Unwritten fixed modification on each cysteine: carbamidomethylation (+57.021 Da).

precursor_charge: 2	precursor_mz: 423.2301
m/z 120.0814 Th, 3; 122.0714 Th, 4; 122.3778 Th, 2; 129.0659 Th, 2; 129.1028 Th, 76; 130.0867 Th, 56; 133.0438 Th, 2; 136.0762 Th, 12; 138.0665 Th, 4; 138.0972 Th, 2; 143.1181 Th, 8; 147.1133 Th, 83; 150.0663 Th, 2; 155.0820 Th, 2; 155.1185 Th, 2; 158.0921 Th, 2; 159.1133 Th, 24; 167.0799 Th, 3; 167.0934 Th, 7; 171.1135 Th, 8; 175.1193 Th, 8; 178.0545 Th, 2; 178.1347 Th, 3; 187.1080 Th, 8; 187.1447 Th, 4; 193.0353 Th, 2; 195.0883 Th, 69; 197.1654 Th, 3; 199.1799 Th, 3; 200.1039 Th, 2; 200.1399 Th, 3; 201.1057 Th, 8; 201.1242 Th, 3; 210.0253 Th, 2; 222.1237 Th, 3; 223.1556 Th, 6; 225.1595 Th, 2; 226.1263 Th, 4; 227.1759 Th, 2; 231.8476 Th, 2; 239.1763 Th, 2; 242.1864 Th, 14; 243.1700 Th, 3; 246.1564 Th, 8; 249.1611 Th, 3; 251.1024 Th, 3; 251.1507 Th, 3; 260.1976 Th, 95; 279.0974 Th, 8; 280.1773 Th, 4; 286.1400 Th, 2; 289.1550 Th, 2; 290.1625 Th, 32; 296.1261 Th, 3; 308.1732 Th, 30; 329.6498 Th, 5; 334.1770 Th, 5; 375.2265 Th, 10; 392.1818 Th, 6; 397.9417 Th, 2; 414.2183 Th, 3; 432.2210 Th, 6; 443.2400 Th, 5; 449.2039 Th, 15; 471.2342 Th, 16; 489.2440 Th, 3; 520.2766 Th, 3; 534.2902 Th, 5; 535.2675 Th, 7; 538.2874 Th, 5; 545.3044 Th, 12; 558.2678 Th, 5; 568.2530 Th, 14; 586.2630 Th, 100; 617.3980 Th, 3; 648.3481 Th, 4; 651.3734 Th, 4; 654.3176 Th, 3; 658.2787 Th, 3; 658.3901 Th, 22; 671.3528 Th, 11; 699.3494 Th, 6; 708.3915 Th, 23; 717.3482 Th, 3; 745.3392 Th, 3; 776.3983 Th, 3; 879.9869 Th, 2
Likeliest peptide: HGLYN[+0.9840]LK - 99%
Modifications: deamidation on N5
Chemical formula: C39H60N10O11
Theoretical neutral mass: 844.4443 Da
Error: +1.6 ppm
Intensity explained: 75%
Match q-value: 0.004
From protein: Insulin-like growth factor-binding protein 2 (IGFBP2, P18065)
Organism: Homo sapiens
Measured neutral mass: 844.446 Da
Peaks accounted for: y1-H2O = 129.1028, y1-NH3 = 130.0867, imm. Y = 136.0762, int(GL-CO) = 143.1181, y1 = 147.1133, a2 = 167.0934, int(GL) = 171.1135, b2 = 195.0883, y2-H2O = 242.1864, y2-NH3 = 243.1700, int(YN[+0.9840]-CO) = 251.1024, y2 = 260.1976, int(YN[+0.9840]) = 279.0974, a3 = 280.1773, b3-H2O = 290.1625, b3 = 308.1732, int(GLY) = 334.1770, y3 = 375.2265, int(LYN[+0.9840]) = 392.1818, a4 = 443.2400, int(GLYN[+0.9840]) = 449.2039, b4 = 471.2342, y4-H2O = 520.2766, y4 = 538.2874, a5 = 558.2678, b5-H2O = 568.2530, b5 = 586.2630, y5 = 651.3734, a6 = 671.3528, b6 = 699.3494, y6 = 708.3915

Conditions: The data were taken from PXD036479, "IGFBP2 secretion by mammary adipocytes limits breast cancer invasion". Sample species: Homo sapiens. Sample conditions: material: conditioned medium; extract: GFP-trap immunoprecipitation after DTBP cross-linking. Digestion enzyme: trypsin. Recorded with HCD fragmentation (instrument: Q Exactive HF).